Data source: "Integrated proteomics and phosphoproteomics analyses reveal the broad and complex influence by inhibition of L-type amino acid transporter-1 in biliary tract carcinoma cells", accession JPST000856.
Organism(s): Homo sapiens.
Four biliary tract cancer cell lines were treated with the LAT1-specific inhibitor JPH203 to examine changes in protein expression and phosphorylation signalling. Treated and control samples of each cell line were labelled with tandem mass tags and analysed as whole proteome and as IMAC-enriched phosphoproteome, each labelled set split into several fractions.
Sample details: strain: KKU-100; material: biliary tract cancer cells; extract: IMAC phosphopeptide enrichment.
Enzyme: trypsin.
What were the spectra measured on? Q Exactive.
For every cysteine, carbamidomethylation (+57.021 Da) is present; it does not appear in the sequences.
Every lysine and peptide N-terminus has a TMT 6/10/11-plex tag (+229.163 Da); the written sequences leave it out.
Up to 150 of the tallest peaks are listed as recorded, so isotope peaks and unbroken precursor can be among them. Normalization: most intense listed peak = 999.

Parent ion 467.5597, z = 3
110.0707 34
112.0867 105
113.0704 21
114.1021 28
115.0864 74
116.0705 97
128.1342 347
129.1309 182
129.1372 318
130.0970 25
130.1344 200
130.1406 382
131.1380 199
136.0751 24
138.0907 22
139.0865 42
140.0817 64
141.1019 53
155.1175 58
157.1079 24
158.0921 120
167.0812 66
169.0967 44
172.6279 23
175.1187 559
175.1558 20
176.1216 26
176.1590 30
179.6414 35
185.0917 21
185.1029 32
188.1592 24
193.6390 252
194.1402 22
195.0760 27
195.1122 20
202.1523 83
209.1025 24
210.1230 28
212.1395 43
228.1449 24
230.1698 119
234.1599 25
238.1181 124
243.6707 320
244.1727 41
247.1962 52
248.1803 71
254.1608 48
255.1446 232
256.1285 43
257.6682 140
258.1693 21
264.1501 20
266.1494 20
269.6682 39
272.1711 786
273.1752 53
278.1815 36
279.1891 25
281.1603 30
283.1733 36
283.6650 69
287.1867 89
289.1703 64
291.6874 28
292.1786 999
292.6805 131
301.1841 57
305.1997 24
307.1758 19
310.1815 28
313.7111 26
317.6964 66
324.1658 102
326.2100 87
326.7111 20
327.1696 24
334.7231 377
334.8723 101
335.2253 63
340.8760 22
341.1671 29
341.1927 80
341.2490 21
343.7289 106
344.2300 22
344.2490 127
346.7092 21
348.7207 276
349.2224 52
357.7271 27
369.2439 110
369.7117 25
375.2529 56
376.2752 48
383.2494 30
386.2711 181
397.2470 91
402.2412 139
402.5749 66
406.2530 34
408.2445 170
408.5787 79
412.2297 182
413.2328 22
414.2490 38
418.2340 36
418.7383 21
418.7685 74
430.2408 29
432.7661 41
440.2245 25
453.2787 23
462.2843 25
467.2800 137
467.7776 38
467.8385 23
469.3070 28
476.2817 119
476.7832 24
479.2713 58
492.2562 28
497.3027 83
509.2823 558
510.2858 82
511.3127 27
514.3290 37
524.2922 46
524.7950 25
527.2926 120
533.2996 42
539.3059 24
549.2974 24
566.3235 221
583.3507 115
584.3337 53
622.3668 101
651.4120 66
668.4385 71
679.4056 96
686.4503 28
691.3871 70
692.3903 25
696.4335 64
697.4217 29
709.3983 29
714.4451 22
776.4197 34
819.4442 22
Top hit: RQS[Phospho]LPAS[Phospho]PR
Match probability: 0.99
Molecular formula: C50[13C]4H96N17[15N]O21P2 | Theoretical neutral mass: 1399.6577 Da | Explained intensity: 55% | Species: Homo sapiens | Neutral mass: 1399.657 Da | Stretches of unproven order: L4-S7
Interpreted peaks: 112.0867 (imm R-NH3); 128.1342 (reporter); 129.1309 (reporter); 129.1372 (reporter); 130.1344 (reporter); 130.1406 (reporter); 131.1380 (reporter); 141.1019 (internal PA-CO); 157.1079 (y1-H2O); 158.0921 (y1-NH3); 169.0967 (internal PA); 175.1187 (y1); 176.1216 (y1 M+1); 193.6390 (b1²⁺); 194.1402 (b1²⁺ M+1); 230.1698 (whole tag); 254.1608 (y2-H2O); 255.1446 (y2-NH3); 257.6682 (b2²⁺); 258.1693 (b2²⁺ M+1); 272.1711 (y2); 273.1752 (y2 M+1); 292.1786 (b3-H3PO4²⁺); 292.6805 (b3-H3PO4²⁺ M+1); 341.1671 (b3²⁺); 341.1927 (y3-H3PO4); 348.7207 (b4-H3PO4²⁺); 349.2224 (b4-H3PO4²⁺ M+1); 386.2711 (b1); 397.2470 (b5-H3PO4²⁺); 412.2297 (y4-H3PO4); 413.2328 (y4-H3PO4 M+1); 432.7661 (b6-H3PO4²⁺); 497.3027 (b2-NH3); 509.2823 (y5-H3PO4); 510.2858 (y5-H3PO4 M+1); 514.3290 (b2); 583.3507 (b3-H3PO4); 622.3668 (y6-H3PO4); 696.4335 (b4-H3PO4)